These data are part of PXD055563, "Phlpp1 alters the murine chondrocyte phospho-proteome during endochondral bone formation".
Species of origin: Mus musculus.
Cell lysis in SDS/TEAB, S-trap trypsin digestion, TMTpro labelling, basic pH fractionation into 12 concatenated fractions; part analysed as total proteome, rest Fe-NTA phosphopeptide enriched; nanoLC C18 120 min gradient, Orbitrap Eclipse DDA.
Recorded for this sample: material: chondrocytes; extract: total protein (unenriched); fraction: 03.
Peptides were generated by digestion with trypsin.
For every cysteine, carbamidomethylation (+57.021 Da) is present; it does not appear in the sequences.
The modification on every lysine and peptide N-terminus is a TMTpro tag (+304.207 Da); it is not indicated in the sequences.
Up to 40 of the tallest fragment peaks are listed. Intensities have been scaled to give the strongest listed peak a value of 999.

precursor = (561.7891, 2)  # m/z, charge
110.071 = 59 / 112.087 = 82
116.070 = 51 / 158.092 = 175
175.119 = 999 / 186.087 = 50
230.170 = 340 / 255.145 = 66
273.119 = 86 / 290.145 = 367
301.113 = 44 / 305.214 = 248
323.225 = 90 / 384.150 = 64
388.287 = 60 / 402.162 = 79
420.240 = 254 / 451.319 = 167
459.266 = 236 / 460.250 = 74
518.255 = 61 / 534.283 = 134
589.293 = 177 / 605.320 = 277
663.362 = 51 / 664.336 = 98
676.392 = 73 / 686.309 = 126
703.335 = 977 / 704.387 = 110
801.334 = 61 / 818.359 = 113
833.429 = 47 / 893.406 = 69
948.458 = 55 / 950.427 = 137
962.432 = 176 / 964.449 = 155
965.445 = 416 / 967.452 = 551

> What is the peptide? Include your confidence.
N(+0.98)NAVEDR - confident, 99%

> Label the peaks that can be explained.
112.087 (Imm-R-NH3), 158.092 (y1-NH3), 175.119 (y1), 186.087 (int(NA)), 273.119 (y2-NH3), 290.145 (y2), 305.214 (tag ion), 402.162 (y3-NH3), 420.240 (b1), 518.255 (y4), 534.283 (b2), 589.293 (y5), 605.320 (b3), 676.392 (a4), 686.309 (y6-NH3), 703.335 (y6), 704.387 (b4), 833.429 (b5), 948.458 (b6)

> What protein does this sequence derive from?
CUGBP Elav-like family member 1 (Celf1, P28659), residues 102 to 108.

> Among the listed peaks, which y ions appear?
y1, y2, y4, y5 and y6.

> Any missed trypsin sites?
None present.